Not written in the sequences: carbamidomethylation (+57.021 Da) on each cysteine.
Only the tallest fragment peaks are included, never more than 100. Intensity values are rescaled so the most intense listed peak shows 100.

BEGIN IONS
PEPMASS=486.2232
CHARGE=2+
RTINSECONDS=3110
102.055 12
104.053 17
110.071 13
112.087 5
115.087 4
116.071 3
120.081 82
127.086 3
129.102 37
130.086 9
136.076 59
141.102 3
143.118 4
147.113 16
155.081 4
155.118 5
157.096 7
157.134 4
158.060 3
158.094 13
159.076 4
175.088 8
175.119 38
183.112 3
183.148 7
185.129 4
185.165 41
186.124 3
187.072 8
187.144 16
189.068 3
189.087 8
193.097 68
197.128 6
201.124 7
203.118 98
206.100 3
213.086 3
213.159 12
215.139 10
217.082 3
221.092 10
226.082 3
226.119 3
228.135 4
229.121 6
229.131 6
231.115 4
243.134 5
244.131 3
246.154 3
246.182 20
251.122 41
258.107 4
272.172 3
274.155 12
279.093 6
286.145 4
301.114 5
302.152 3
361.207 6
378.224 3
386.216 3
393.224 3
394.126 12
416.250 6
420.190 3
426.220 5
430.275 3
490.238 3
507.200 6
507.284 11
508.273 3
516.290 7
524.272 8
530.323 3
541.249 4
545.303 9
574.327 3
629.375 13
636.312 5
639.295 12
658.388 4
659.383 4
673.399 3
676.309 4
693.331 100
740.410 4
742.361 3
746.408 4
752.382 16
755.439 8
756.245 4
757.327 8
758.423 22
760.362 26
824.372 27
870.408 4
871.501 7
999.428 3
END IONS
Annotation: 175.119 y1, 246.154 y2, 393.224 y3, 636.312 y5, 693.331 y6, 824.372 y7, 158.094 y1-NH3, 229.131 y2-NH3, 490.238 y4-NH3, 676.309 y6-NH3, 251.122 a2, 301.114 GEN internal, 102.055 immonium E, 104.053 immonium M, 112.087 immonium R-NH3, 120.081 immonium F
Proposed sequence: FMGENFAR
How sure: 0.99
PTMs: none
Elemental formula: C43H62N12O12S
Calculated monoisotopic mass: 970.4331 Da
Explained intensity: 31%
Bond coverage: 6 of 7
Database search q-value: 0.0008
Order taken from the database: E4-N5

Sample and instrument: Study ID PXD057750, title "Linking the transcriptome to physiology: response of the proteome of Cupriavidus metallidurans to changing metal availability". Sampled organism(s): Cupriavidus metallidurans CH34. Experimental condition: medium: Tris-buffered mineral salt medium with sodium gluconate. The peptides come from proteins digested with trypsin. Which instrument and fragmentation? Orbitrap Exploris 480 and HCD.